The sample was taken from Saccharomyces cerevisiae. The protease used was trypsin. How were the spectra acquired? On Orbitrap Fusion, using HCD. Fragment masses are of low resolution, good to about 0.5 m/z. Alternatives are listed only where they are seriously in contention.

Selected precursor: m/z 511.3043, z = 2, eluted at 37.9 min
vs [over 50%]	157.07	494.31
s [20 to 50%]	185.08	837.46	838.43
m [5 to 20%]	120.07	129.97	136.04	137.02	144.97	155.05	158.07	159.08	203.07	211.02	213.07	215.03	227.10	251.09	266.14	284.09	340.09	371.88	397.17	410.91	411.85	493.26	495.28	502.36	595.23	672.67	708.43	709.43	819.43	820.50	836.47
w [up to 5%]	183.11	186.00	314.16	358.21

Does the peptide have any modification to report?
Yes, as follows: a heavy SILAC label on K9.

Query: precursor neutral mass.
1020.594 Da, which is the difference m/z − 1.00728 multiplied by 2.

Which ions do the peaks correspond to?
155.05: y1
284.09: y2
494.31: y4
708.43: y6
837.46: y7
185.08: b2
314.16: b3
266.14: y2-H2O
819.43: y7-H2O
157.07: a2
502.36: p-H2O 2+
495.28: y4 isotope
709.43: y6 isotope
838.43: y7 isotope

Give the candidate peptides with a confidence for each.
AIETIPIEK[Label:13C(6)15N(2)] [99%]

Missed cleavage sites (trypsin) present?
There are none.

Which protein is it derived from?
mRNA-binding protein PUF3 (PUF3, Q07807), residues 667 to 675.

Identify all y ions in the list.
y1, y2, y4, y6 and y7.